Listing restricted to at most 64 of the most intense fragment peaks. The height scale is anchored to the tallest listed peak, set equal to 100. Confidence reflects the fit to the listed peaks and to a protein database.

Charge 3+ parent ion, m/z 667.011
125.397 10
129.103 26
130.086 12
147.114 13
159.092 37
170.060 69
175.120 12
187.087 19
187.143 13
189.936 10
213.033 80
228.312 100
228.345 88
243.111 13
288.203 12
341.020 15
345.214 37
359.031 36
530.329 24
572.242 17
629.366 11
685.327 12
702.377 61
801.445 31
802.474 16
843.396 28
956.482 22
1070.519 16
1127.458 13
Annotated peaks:
175.120	y1+
288.203	y2+
530.329	y4+
572.242	b6+
685.327	b7+
702.377	y6+
801.445	y7+
843.396	b9+
956.482	b10+
1070.519	b11+
Top candidate: GRGEGDITGLNQVGDIELR, firm
Modifications: none
Theoretical neutral mass: 1998.0130 Da
Protein: Factor H binding protein-like C-terminal domain-containing protein (NCTC10529_01327, A0AAX2J5H2)
Location: 254-272
Organism: Kingella kingae
Observed mass: 1998.011 Da
Residues the ladder does not order: G1-D6, T8-G9, G14-D15, I16-E17

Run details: Taxonomy: Kingella kingae PYKK081. Sample details: strain: KK03; genotype: wild type; material: purified type IV pili; medium: chocolate agar. The digesting enzyme was trypsin. The spectra were recorded on Orbitrap Exploris 480.